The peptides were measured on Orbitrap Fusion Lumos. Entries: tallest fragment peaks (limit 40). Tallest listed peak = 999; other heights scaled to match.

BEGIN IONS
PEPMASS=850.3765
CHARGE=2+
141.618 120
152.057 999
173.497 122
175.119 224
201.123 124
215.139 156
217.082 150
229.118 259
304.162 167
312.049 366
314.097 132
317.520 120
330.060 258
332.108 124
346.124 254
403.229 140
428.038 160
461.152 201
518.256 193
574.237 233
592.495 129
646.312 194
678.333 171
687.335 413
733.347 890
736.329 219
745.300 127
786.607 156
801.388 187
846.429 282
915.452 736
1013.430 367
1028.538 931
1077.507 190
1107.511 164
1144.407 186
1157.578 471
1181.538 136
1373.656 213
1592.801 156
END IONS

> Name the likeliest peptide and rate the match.
- IDSEEIS[Phospho]LSQDVER	99%

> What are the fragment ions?
175.119 [y1+], 304.162 [y2+], 403.229 [y3+], 518.256 [y4+], 646.312 [y5+], 733.347 [y6+], 846.429 [y7+], 1013.430 [y8+], 229.118 [b2+], 574.237 [b5+], 915.452 [y8-H3PO4+], 1028.538 [y9-H3PO4+], 1157.578 [y10-H3PO4+], 1373.656 [y12-H3PO4+], 201.123 [a2+], 801.388 [parent-H3PO4++], 217.082 [SE internal], 314.097 [DSE-H2O internal], 332.108 [DSE internal], 346.124 [SEE internal], 461.152 [DSEE internal]

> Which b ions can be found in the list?
b2 and b5.

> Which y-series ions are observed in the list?
y1, y2, y3, y4, y5, y6, y7 and y8.

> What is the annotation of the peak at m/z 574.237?
m/z 574.237 is identified as b5+, representing the first 5 residues (IDSEE), charge 1+.

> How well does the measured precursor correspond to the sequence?
Calc. m/z 850.3747, error +2.1 ppm.